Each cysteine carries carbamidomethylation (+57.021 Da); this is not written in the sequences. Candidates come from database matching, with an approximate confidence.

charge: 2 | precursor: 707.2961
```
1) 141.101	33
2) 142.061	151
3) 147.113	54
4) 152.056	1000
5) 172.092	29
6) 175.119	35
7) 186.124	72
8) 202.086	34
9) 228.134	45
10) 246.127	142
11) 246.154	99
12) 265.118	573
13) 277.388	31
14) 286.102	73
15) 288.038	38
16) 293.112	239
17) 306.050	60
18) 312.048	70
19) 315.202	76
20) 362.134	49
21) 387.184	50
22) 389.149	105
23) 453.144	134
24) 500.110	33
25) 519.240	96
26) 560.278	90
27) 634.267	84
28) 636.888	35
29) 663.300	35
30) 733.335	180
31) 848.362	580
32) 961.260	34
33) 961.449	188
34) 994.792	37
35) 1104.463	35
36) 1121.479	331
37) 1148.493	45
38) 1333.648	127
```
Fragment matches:
147.113: y1
265.118: a2
293.112: b2
387.184: y3-NH3
389.149: int(CID)
453.144: b3
519.240: y4
634.267: y5
733.335: y6
848.362: y7
961.449: y8
1121.479: y9
ID: YECIDVDDQEK
Probability correct: 99%
Chemical formula: C58H88N14O25S
Cleavages seen: 7 of 10
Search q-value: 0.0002
Source protein: SGF29 C-terminal domain-containing protein (CELE_T22B7.4, Q23039)
Location: 182-192
Organism: Caenorhabditis elegans
Order not fixed by the main ion series: Y1-E2, D8-E10

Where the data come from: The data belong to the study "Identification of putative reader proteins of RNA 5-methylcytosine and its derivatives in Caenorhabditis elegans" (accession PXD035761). Organism: Caenorhabditis elegans. Recorded for this sample: material: whole worm lysate, RNA bait pulldown; time: gravid adult; medium: NGM plates with E. coli HB101. The proteins underwent trypsin digestion. What were the spectra measured on? Q Exactive. Fragment m/z values are singly charged equivalents where a charge could be assigned, and as recorded otherwise.